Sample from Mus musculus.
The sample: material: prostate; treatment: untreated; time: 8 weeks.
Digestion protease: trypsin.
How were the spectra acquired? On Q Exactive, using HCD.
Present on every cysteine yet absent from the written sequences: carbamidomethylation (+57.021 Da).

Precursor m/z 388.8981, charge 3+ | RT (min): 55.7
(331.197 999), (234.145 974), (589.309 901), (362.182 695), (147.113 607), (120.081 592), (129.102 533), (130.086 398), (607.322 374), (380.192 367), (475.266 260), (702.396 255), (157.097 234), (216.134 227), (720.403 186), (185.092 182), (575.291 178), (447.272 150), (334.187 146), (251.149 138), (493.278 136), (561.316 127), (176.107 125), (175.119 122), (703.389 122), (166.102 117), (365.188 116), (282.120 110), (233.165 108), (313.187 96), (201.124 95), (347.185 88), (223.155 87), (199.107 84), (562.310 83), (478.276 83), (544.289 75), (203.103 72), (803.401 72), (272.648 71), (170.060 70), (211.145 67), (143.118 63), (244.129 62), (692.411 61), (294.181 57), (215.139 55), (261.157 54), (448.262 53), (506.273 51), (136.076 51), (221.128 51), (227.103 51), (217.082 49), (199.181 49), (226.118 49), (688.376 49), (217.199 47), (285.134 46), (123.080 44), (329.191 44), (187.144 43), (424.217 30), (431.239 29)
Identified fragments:
147.113: y1 +K
234.145: y2 +S
331.197: y3 +P
166.102: y3++
380.192: b3 +ELH
493.278: b4 +I
607.322: b5 +N
720.403: b6 +L
129.102: y1-H2O
130.086: y1-NH3
216.134: y2-H2O
313.187: y3-H2O
157.097: y3-H2O++
362.182: b3-H2O
475.266: b4-H2O
589.309: b5-H2O
702.396: b6-H2O
215.139: a2
692.411: a6
185.092: int. PS
211.145: int. IP
223.155: int. LH-CO
251.149: int. LH
478.276: int. LHIN
Best hit: ELHINLIPSK at M+1
Reliability: 90%
Close rivals: HLLENLNALK, 5%
More than one peptide fits the precursor and some of the fragments.
Mods: none
Elemental formula: C53H90N14O15
Monoisotopic mass: 1162.6710 Da
Bonds covered: 7 of 9
Order not shown by the fragments: E1-H3